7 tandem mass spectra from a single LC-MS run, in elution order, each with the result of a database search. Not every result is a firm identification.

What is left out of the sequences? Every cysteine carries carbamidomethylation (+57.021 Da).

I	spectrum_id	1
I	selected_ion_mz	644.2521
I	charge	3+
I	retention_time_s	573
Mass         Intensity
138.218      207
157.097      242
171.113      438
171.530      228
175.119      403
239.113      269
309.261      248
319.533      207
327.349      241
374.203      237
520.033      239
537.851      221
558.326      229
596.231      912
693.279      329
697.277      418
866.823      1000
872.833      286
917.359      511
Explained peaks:
| m/z | ion |
|---|---|
| 175.119 | y1 +R |
| 596.231 | y4 +TCC |
| 697.277 | y5 +T |
| 866.823 | y13^2 |
| 917.359 | y14^2 +T |
| 171.113 | a2 |
Proposed sequence: PTCSRPSCCQTTCCR
Match confidence: very likely, 90%

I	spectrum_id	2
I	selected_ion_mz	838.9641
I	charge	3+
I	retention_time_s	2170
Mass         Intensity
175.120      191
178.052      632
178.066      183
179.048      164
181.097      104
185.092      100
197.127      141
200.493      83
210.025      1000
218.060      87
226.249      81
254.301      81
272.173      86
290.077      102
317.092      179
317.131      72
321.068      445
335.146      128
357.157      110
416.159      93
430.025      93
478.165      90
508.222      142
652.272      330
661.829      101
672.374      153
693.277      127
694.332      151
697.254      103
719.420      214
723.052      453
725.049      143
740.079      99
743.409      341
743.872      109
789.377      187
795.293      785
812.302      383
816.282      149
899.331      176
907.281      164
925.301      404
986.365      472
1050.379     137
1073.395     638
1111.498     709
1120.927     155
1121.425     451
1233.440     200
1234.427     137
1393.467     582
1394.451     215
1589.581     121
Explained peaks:
| m/z | ion |
|---|---|
| 508.222 | y5 |
| 652.272 | y7 +GS |
| 812.302 | y8 +C |
| 899.331 | y9 +S |
| 986.365 | y10 +S |
| 1073.395 | y11 +S |
| 1233.440 | y12 +C |
| 1393.467 | y13 +C |
| 1589.581 | y15 +PV |
| 795.293 | y15^2 |
| 925.301 | b9 |
| 1121.425 | b11 +PV |
| 907.281 | b9-H2O |
| 357.157 | int. CVP |
Proposed sequence: GGCGSSCCVPVCCSSSCGSCGGSK isolated at M+1
Match confidence: very likely, 90%

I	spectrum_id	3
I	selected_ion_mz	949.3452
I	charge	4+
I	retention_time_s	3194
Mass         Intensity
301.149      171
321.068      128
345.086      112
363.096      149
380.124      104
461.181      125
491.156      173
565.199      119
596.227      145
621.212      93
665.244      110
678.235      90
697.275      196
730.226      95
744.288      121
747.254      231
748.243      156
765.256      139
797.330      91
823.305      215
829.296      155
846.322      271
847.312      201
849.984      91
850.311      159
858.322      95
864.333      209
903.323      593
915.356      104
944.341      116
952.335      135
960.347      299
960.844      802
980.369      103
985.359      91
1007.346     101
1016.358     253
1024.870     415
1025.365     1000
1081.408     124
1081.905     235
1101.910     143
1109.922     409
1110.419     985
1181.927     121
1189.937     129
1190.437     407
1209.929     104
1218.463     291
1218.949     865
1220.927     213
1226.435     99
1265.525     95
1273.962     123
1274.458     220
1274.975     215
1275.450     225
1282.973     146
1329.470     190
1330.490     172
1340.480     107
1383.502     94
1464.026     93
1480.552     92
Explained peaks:
| m/z | ion |
|---|---|
| 596.227 | y4 |
| 697.275 | y5 +T |
| 985.359 | y7 +CQ |
| 1220.927 | y19^2 |
| 301.149 | b3 +VNS |
| 461.181 | b4 +C |
| 621.212 | b5 +C |
| 678.235 | b6 +G |
| 765.256 | b7 +S |
| 864.333 | b8 +V |
| 1226.435 | b11 +CSD |
| 747.254 | b7-H2O |
| 748.243 | b7-NH3 |
| 846.322 | b8-H2O |
| 847.312 | b8-NH3 |
| 1007.346 | b9-NH3 |
Proposed sequence: VNSCCGSVCSDQGCGLEN(deam)CCR(cit)PSYCQTTCCR
Match confidence: long shot, 35%
Next best: VNSCCGSVCSDQ(deam)GCGLEN(deam)CCRPSYCQTTCCR, long shot, 15%; VNSCCGSVCSDQ(deam)GCGLENCCR(cit)PSYCQTTCCR, long shot, 10%; VNSCCGSVCSDQGCGLEN(deam)CCRPSYCQ(deam)TTCCR, long shot, 5%; another sequence or form, long shot, 35%

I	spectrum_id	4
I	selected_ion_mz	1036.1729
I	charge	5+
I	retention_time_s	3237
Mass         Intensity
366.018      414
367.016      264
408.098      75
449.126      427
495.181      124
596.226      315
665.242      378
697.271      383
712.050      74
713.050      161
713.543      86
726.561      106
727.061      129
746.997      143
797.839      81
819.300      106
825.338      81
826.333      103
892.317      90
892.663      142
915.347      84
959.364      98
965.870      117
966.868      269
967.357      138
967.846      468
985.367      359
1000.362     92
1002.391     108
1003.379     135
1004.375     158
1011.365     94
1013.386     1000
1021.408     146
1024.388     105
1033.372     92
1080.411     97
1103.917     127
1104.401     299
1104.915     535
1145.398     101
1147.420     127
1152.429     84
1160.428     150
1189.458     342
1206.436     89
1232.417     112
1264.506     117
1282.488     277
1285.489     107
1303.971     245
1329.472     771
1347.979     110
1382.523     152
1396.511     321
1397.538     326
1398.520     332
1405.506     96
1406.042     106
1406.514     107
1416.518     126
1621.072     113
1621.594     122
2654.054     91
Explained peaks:
| m/z | ion |
|---|---|
| 495.181 | y3 +CCR |
| 596.226 | y4 +T |
| 697.271 | y5 +T |
| 825.338 | y6 +Q |
| 985.367 | y7 +C |
| 1145.398 | y8 +C |
| 1232.417 | y9 +S |
| 1329.472 | y10 +P |
| 665.242 | y10^2 |
| 1416.518 | y11 +S |
| 967.846 | y15^2 |
| 1621.594 | y25^2 |
| 1282.488 | b10 |
| 966.868 | b15^2 |
| 1396.511 | b22^2 |
| 967.357 | y7-H2O |
| 1398.520 | y11-H2O |
| 449.126 | int. QCC |
Proposed sequence: TTCCRPSCCVSSCCRPQCCQSVCCQPTCCSPSCCQTTCCR isolated at M+3
Match confidence: likely, 65%
Next best: TTCCRPSCCVSSCCRPQ(deam)CCQSVCCQPTCCSPSCCQTTCCR isolated at M+2, long shot, 10%; TTCCRPSCCVSSCCRPQCCQ(deam)SVCCQPTCCSPSCCQTTCCR isolated at M+2, long shot, 10%; another sequence or form, long shot, 15%

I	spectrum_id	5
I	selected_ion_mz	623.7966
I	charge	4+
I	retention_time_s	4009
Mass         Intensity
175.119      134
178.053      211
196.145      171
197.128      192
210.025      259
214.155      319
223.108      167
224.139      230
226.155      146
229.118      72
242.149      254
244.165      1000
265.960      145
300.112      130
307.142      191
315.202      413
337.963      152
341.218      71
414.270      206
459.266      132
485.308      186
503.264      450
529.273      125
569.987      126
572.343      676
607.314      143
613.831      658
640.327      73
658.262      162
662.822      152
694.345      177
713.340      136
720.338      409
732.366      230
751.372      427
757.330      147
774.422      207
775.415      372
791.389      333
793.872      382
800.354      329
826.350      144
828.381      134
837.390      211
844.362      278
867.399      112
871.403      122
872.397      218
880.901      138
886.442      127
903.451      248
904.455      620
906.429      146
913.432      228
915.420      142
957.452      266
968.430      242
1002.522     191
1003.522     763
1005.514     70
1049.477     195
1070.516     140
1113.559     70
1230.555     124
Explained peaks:
| m/z | ion |
|---|---|
| 244.165 | y2 +PK |
| 315.202 | y3 +A |
| 414.270 | y4 +V |
| 485.308 | y5 +A |
| 572.343 | y6 +S |
| 732.366 | y7 +C |
| 906.429 | y9 +SS |
| 713.340 | y13^2 |
| 791.389 | y15^2 +GV |
| 871.403 | y16^2 +C |
| 607.314 | b5 |
| 694.345 | b6 +S |
| 751.372 | b7 +G |
| 968.430 | b9 +CG |
| 662.822 | b12^2 +VTR |
| 720.338 | b13^2 +N(deam) |
| 793.872 | b14^2 +F |
| 837.390 | b15^2 +S |
| 880.901 | b16^2 +S |
| 226.155 | y2-H2O |
| 503.264 | b4-NH3 |
| 1049.477 | b10-H2O |
| 828.381 | b15-H2O^2 |
| 872.397 | b16-NH3^2 |
| 223.108 | a2 |
| 242.149 | int. AVA |
Proposed sequence: SYRISSGCGVTRN(deam)FSSCSAVAPK
Match confidence: near certain, 98%

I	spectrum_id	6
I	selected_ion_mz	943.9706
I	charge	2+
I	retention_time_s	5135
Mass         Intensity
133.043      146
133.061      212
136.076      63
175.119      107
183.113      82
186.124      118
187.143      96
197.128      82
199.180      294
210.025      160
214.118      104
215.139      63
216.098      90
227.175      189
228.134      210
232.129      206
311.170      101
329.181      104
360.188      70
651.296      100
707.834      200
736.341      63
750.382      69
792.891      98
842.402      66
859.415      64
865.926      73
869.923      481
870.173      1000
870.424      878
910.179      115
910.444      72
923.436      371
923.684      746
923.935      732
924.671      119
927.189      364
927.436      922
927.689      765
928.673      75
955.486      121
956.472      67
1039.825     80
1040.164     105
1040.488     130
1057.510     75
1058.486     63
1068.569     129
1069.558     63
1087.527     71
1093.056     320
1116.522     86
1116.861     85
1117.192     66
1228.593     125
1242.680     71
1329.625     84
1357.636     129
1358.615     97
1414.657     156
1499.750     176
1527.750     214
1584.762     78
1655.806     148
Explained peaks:
| m/z | ion |
|---|---|
| 133.061 | y1 +N |
| 232.129 | y2 +V |
| 360.188 | y4 +GA |
| 227.175 | b2 +LL |
| 955.486 | b8 |
| 1068.569 | b9 +L |
| 1228.593 | b10 +C |
| 1357.636 | b11 +E |
| 1414.657 | b12 +G |
| 707.834 | b12^2 |
| 1527.750 | b13 +I |
| 1584.762 | b14 +G |
| 792.891 | b14^2 |
| 1655.806 | b15 +A |
| 214.118 | y2-H2O |
| 199.180 | a2 |
| 1499.750 | a13 |
| 133.043 | C(cam) immonium |
Proposed sequence: LLEGEEQRLCEGIGAVN
Match confidence: near certain, 99%

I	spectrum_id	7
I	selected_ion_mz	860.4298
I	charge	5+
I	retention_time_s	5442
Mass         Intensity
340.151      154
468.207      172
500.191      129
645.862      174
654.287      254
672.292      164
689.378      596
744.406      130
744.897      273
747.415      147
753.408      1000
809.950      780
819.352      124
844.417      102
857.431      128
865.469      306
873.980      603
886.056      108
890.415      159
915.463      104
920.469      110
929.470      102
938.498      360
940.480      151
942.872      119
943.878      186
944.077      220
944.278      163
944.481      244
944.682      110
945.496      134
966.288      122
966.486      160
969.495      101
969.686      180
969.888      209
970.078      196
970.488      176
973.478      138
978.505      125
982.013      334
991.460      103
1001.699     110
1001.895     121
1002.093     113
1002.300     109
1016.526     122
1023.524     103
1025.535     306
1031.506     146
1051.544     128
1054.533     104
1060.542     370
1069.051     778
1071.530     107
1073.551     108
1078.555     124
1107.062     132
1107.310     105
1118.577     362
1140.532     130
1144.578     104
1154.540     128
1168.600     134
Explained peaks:
| m/z | ion |
|---|---|
| 645.862 | y10^2 |
| 689.378 | y11^2 +S |
| 753.408 | y12^2 +Q |
| 809.950 | y13^2 +L |
| 873.980 | y14^2 +Q |
| 938.498 | y15^2 +E |
| 982.013 | y16^2 +S |
| 1025.535 | y17^2 +S |
| 1069.051 | y18^2 +S |
| 1118.577 | y19^2 +V |
| 672.292 | b5 |
| 890.415 | b7 +FA |
| 991.460 | b8 +T |
| 1031.506 | b17^2 |
| 744.406 | y12-H2O^2 |
| 744.897 | y12-NH3^2 |
| 865.469 | y14-NH3^2 |
| 1016.526 | y17-H2O^2 |
| 1060.542 | y18-NH3^2 |
| 340.151 | b3-H2O |
| 468.207 | b4-H2O |
| 654.287 | b5-H2O |
Proposed sequence: EVEQWFATQTEELN(deam)KQVVSSSEQLQSYQAEIIELRR isolated at M+1
Match confidence: toss-up, 55%
Next best: EVEQWFATQ(deam)TEELNKQVVSSSEQLQSYQAEIIELRR isolated at M+1, long shot, 15%; EVEQWFATQ(deam)TEELN(deam)KQVVSSSEQLQSYQAEIIELRR, long shot, 5%; EVEQWFATQTEELN(deam)KQ(deam)VVSSSEQLQSYQAEIIELRR, long shot, 5%; another sequence or form, long shot, 20%

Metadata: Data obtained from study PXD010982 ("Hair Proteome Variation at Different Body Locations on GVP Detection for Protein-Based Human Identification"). The sample derives from Homo sapiens. The study examines how the hair proteome varies between body locations (head, arm, pubic) and whether this affects detection of genetically variant peptides used for protein-based human identification. Single one-inch hairs from three individuals, four replicate hairs per body location, were analysed by bottom-up proteomics, including one replicate set prepared by protein/DNA co-extraction. The protease here was trypsin. Acquisition: HCD on Q Exactive.